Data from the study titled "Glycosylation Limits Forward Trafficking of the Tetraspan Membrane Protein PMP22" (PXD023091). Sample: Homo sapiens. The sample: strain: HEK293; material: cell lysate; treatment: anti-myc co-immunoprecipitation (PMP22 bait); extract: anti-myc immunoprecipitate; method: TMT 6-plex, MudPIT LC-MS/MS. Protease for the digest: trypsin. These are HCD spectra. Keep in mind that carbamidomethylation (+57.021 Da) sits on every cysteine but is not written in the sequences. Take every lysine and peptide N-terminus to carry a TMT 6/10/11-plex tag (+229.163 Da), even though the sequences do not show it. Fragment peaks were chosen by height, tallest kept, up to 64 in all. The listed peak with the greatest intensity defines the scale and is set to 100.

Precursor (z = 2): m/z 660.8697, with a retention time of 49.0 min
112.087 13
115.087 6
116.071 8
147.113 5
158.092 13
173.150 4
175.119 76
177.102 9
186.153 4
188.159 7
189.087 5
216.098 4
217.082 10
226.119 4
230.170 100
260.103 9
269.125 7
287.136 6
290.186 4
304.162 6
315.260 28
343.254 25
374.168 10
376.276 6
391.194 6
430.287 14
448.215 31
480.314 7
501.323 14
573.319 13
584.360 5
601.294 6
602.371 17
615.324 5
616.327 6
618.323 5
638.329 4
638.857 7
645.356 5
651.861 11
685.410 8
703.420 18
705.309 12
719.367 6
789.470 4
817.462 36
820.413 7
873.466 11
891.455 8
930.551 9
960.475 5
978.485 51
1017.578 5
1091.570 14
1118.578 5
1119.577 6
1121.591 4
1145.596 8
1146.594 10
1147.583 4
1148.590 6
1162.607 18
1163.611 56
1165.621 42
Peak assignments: y1 = 175.12, y2 = 304.16, y3 = 391.19, y5 = 618.32, y6 = 719.37, y7 = 820.41, y8 = 891.46, y9 = 978.49, b1 = 343.25, b2 = 430.29, b3 = 501.32, b4 = 602.37, b5 = 703.42, b6 = 817.46, b7 = 930.55, b8 = 1017.58, y1-NH3 = 158.09, y2-NH3 = 287.14, y3-NH3 = 374.17, y5-NH3 = 601.29, y9-H2O = 960.48, b4-H2O = 584.36, b5-H2O = 685.41, a1 = 315.26, a6 = 789.47, precursor-H2O++ = 651.86, internal SE-CO = 189.09, internal TN = 216.10, internal SE = 217.08, immonium R-NH3 = 112.09, intact tag = 230.17
Matches: {"ISATTNLSER": "99%"}
Formula: C52[13C]4H98N15[15N]O20
Calculated monoisotopic mass: 1319.7248 Da
Precursor error: +0.0 ppm
Matched intensity: 61%
Order not shown by the fragments: none